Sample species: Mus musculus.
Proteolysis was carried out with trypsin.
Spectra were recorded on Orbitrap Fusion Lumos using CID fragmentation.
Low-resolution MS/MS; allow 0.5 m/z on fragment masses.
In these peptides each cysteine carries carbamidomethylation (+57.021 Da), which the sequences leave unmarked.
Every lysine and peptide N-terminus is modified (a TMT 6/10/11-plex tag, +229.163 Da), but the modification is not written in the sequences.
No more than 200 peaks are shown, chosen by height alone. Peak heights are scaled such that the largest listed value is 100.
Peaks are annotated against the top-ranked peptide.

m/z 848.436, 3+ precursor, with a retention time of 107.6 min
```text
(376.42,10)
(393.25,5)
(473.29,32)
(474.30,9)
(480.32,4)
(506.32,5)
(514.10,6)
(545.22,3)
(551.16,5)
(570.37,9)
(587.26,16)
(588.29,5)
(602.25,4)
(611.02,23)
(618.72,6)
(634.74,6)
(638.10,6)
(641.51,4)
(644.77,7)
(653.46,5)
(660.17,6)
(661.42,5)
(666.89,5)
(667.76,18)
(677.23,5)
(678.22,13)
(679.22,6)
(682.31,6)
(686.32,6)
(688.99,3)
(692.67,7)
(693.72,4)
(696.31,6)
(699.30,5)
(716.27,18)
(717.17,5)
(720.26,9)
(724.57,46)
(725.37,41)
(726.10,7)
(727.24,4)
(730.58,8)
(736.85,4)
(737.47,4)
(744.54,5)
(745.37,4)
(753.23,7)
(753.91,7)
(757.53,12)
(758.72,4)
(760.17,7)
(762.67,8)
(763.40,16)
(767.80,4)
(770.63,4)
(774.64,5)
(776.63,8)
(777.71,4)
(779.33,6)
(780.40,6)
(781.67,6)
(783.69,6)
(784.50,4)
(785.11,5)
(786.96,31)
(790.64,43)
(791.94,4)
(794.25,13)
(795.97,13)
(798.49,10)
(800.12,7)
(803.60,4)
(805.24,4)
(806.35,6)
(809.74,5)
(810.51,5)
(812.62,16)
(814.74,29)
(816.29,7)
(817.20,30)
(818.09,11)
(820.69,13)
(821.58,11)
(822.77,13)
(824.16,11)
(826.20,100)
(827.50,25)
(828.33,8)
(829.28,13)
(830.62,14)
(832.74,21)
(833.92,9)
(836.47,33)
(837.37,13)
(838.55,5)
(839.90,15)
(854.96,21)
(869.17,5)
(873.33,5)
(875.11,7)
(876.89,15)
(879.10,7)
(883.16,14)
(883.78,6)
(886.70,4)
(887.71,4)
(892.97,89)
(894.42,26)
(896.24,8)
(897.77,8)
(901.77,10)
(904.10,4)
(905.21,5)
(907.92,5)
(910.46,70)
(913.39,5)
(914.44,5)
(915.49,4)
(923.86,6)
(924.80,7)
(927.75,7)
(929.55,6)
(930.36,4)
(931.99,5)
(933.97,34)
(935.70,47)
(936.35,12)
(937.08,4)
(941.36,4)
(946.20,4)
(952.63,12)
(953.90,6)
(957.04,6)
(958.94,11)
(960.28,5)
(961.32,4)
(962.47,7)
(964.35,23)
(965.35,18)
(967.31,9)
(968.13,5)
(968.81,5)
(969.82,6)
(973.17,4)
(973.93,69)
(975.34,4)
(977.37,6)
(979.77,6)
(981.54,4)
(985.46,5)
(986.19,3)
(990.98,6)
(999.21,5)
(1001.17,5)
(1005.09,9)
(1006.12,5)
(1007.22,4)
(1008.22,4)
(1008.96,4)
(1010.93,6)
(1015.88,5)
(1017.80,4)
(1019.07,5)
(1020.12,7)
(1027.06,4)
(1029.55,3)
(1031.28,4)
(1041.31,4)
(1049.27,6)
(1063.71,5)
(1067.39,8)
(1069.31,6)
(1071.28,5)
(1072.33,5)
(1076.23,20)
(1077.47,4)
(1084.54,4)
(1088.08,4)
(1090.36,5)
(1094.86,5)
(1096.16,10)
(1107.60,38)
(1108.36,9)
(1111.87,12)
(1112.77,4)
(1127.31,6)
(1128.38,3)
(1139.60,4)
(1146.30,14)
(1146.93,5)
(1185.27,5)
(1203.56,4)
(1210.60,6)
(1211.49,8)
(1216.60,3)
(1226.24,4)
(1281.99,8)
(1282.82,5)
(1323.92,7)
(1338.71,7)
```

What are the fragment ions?
393.25: y3 +AFR, 506.32: y4 +I, 678.22: y6 +GD, 779.33: y7 +T, 836.47: y8 +G, 964.35: y10 +AG, 1210.60: y12 +DM, 910.46: y18²⁺, 967.31: y19²⁺ +L, 1107.60: b8, 790.64: b12²⁺, 826.20: b13²⁺ +A, 883.16: b15²⁺ +GG, 933.97: b16²⁺ +T, 1076.23: b19²⁺ +GDI, 1111.87: b20²⁺ +A, 611.02: b9²⁺ or b3, 724.57: b4 or b11²⁺, 679.22: y6 isotope, 837.37: y8 isotope, 965.35: y10 isotope

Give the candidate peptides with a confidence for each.
M[Oxidation]HPLPGTQLLDMAGGTGDIAFR
Probability: 0.95
Could also be: nothing close

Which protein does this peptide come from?
2-methoxy-6-polyprenyl-1,4-benzoquinol methylase, mitochondrial (Coq5, Q9CXI0), residues 102 to 123.

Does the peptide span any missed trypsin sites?
Count: 0.

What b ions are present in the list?
b8, b12, b13, b15, b16, b19 and b20.

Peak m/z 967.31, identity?
You are looking at y19²⁺ at m/z 967.31, which corresponds to the last 19 residues (LPGTQLLDMAGGTGDIAFR), charge 2+.